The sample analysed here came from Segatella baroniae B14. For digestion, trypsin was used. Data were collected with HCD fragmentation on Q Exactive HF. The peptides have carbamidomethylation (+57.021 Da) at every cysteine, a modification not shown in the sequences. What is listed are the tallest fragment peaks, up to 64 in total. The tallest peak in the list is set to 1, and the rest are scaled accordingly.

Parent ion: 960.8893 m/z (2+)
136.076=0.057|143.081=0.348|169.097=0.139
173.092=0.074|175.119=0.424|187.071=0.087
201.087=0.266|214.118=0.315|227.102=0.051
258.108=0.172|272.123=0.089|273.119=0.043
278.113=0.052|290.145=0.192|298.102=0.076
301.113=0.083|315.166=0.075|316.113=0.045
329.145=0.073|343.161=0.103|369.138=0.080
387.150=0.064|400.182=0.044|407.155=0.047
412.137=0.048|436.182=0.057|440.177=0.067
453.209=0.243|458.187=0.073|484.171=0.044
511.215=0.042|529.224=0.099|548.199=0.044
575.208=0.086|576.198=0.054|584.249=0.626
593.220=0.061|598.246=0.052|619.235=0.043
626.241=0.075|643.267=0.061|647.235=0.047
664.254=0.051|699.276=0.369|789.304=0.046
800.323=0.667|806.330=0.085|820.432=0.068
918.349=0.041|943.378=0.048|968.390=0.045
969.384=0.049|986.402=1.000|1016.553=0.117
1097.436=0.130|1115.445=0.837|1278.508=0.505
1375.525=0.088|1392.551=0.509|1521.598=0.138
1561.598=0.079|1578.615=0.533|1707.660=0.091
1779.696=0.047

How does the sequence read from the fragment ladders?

The precursor ion (m/z 960.8893, charge 2+) has a neutral mass of 1919.764 Da.

y series from the C-terminal end, starting value H2O + H+ (19.018):
y1 175.119: +156.101 = R
y2 290.145: +115.026 = D
y3 453.209: +163.064 = Y
y4 584.249: +131.040 = M
y5 699.276: +115.027 = D
y6 800.323: +101.047 = T
y7 986.402: +186.079 = W
y8 1115.445: +129.043 = E
y9 1278.508: +163.063 = Y
y10 1392.551: +114.043 = N
y11 1521.598: +129.047 = E
y12 1578.615: +57.017 = G
y13 1707.660: +129.045 = E
Gap between the last y ion and the whole peptide (MH+): 213.11 = a gap that fits G + R, or N + V (order open)

b ladder, starting at 1.007 for a proton, read from the N-terminus:
b2 143.081: +142.074 = a gap consistent with A + A
b3 214.118: +71.037 = A
b4 343.161: +129.043 = E
b5 400.182: +57.021 = G
b6 529.224: +129.042 = E
b7 643.267: +114.043 = N
b8 806.330: +163.063 = Y

The steps fix [gap 142.074]AEGENYEWTDMYDR, where a mass stands for residues that they leave open.

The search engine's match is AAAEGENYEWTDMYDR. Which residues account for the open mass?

142.074 Da is AA, whose residues add up to 142.074.
Its calculated mass is 1919.763 Da, and the precursor gives 1919.764.

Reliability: 0.99
Identified fragments: 136.076 -> Y immonium | 143.081 -> b2 | 173.092 -> internal-AE-CO | 175.119 -> y1 | 187.071 -> internal-EG | 201.087 -> internal-AE | 214.118 -> b3 | 258.108 -> internal-AEG | 272.123 -> internal-AAE | 273.119 -> y2-NH3 | 278.113 -> internal-NY | 290.145 -> y2 | 298.102 -> internal-EGE-H2O | 301.113 -> internal-GEN | 315.166 -> a4 | 316.113 -> internal-EGE | 329.145 -> internal-AAEG | 343.161 -> b4 | 387.150 -> internal-AEGE | 400.182 -> b5 | 407.155 -> internal-ENY | 436.182 -> y3-NH3 | 453.209 -> y3 | 511.215 -> b6-H2O | 529.224 -> b6 | 584.249 -> y4 | 626.241 -> b7-NH3 | 643.267 -> b7 | 699.276 -> y5 | 789.304 -> b8-NH3 | 800.323 -> y6 | 806.330 -> b8 | 918.349 -> b9-NH3 | 968.390 -> y7-H2O | 969.384 -> y7-NH3 | 986.402 -> y7 | 1097.436 -> y8-H2O | 1115.445 -> y8 | 1278.508 -> y9 | 1375.525 -> y10-NH3 | 1392.551 -> y10 | 1521.598 -> y11 | 1561.598 -> y12-NH3 | 1578.615 -> y12 | 1707.660 -> y13